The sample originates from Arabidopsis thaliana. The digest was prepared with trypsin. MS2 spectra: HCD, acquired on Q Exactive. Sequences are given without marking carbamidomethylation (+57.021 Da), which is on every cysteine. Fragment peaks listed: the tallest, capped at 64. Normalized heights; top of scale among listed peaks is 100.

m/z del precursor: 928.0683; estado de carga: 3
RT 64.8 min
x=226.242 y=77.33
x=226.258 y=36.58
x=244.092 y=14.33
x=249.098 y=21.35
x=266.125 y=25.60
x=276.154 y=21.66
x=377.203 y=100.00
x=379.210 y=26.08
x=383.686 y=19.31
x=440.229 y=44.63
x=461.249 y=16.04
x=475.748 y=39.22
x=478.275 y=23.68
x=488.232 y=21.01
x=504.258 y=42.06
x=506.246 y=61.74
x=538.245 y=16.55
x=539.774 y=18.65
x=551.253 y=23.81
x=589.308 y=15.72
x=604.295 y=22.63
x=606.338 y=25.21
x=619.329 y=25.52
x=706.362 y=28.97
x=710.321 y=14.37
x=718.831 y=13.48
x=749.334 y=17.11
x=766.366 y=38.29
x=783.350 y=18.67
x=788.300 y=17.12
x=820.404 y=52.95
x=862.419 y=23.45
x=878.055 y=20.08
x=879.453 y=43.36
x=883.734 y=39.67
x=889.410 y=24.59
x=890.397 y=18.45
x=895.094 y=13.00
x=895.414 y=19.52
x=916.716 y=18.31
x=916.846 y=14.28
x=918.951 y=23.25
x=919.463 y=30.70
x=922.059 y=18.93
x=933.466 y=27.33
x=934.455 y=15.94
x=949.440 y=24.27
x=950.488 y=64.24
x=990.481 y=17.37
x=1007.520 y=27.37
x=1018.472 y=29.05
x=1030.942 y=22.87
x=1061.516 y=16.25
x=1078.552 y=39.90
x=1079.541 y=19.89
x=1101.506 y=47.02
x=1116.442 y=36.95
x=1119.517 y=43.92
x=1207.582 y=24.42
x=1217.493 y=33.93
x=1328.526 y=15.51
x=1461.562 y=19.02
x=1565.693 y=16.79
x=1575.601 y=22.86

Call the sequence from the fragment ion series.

For the precursor at m/z 928.0683 in charge state 3+, the neutral mass is 2781.183 Da.

y-ion series, C-terminus onward, starting at 19.018 (water plus a proton):
y2 276.154: +257.136 = a gap (could be A + W, or E + K, or R + T, in either order)
y3 377.203: +101.049 = T
y4 506.246: +129.043 = E
y5 619.329: +113.083 = L/I
y6 706.362: +87.033 = S
y7 820.404: +114.042 = N
y8 949.440: +129.036 = E
y9 1116.442: +167.002 = S(+79.97)
y10 1217.493: +101.051 = T
y12 1461.562: +244.069 = a gap (could be D + E, or M(+15.99) + P, in either order)
y13 1575.601: +114.039 = N
End of the y ladder to MH+: 1206.59 = a gap of unknown composition

b series from the N-terminal end, starting value H+ (1.007):
b2 266.125: +265.118 = a gap (could be H + Q, in either order)
b3 379.210: +113.085 = L/I
b4 478.275: +99.065 = V
b5 606.338: +128.063 = Q
b6 766.366: +160.028 = C(+57.02)
b7 879.453: +113.087 = L/I
b8 950.488: +71.035 = A
b9 1007.520: +57.032 = G
b10 1078.552: +71.032 = A
b11 1207.582: +129.030 = E
b 1565.693: +358.111 = a gap of unknown composition

So far the sequence reads {265.118}LVQCLAGAEN{244.069}TS(ph)ENSLET{257.136}, with masses in place of the unread parts. L stands for leucine or isoleucine, which have the same mass.

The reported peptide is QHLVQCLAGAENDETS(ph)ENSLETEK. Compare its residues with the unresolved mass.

265.118: QH, 265.117 by calculation
244.069: DE, 244.070 by calculation
257.136: EK, 257.138 by calculation
Whole peptide: calculated 2781.180 Da, measured 2781.183.

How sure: confident
Annotation: 244.092 -> internal-EN | 249.098 -> b2-NH3+ | 266.125 -> b2+ | 276.154 -> y2+ | 377.203 -> y3+ | 379.210 -> b3+ | 383.686 -> b6++ | 440.229 -> b7++ | 461.249 -> b4-NH3+ | 475.748 -> b8++ | 478.275 -> b4+ | 488.232 -> y4-H2O+ | 504.258 -> b9++ | 506.246 -> y4+ | 539.774 -> b10++ | 589.308 -> b5-NH3+ | 604.295 -> b11++ | 606.338 -> b5+ | 619.329 -> y5+ | 706.362 -> y6+ | 710.321 -> b13-NH3++ | 718.831 -> b13++ | 749.334 -> b6-NH3+ | 766.366 -> b6+ | 783.350 -> b14++ | 788.300 -> y13++ | 820.404 -> y7+ | 862.419 -> b7-NH3+ | 879.453 -> b7+ | 895.414 -> parent-H3PO4+++ | 916.846 -> y16++ | 922.059 -> parent-H2O+++ | 933.466 -> b8-NH3+ | 949.440 -> y8+ | 950.488 -> b8+ | 990.481 -> b9-NH3+ | 1007.520 -> b9+ | 1018.472 -> y9-H3PO4+ | 1061.516 -> b10-NH3+ | 1078.552 -> b10+ | 1116.442 -> y9+ | 1119.517 -> y10-H3PO4+ | 1207.582 -> b11+ | 1217.493 -> y10+ | 1328.526 -> y11-H2O+ | 1461.562 -> y12+ | 1565.693 -> b14+ | 1575.601 -> y13+